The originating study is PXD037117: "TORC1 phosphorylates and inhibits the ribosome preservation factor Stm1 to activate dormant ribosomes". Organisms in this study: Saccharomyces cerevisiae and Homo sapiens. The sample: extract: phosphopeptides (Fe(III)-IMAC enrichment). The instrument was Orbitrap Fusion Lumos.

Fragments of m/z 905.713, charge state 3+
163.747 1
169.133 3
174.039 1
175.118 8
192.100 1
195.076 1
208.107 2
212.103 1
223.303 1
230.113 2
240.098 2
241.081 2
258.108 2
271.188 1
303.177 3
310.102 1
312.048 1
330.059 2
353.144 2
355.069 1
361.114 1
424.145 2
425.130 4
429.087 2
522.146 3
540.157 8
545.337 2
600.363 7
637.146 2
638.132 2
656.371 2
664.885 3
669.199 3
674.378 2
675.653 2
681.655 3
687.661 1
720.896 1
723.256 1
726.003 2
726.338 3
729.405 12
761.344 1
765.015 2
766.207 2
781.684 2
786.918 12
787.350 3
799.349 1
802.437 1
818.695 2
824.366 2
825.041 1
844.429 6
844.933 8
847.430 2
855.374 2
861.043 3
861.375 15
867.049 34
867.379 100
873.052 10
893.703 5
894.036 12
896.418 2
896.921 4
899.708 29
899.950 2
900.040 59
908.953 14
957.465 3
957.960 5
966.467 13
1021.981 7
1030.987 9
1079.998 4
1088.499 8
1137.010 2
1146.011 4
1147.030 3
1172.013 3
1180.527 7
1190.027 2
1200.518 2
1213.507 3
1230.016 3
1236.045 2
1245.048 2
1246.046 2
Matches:
1) QES(+79.97)DDEDEDDEEKRLQEELKR	confident, 99%
PTMs: phosphorylation on S3; Molecular formula: C104H168N31O52P; Matched intensity: 47%; Observed mass: 2714.117 Da
Ion assignments: y1 = 175.118 | y4 = 545.337 | y5 = 674.378 | y6 = 802.437 | y9²⁺ = 600.363 | y10²⁺ = 664.885 | y11²⁺ = 729.405 | y12²⁺ = 786.918 | y13²⁺ = 844.429 | y14²⁺ = 908.953 | y15²⁺ = 966.467 | y16²⁺ = 1030.987 | y17²⁺ = 1088.499 | y18²⁺ = 1146.011 | b2 = 258.108 | y5-H2O = 656.371 | y11-NH3²⁺ = 720.896 | y14-H2O²⁺ = 899.950 | y15-H2O²⁺ = 957.465 | y15-NH3²⁺ = 957.960 | y16-H2O²⁺ = 1021.981 | y18-H2O²⁺ = 1137.010 | y19-H3PO4²⁺ = 1180.527 | y20-H3PO4²⁺ = 1245.048 | b2-H2O = 240.098 | b2-NH3 = 241.081 | b5-H2O = 637.146 | b5-NH3 = 638.132 | a2 = 230.113 | precursor-H3PO4³⁺ = 873.052 | precursor-H2O³⁺ = 899.708 | precursor-NH3³⁺ = 900.040 | y13²⁺ 13C = 844.933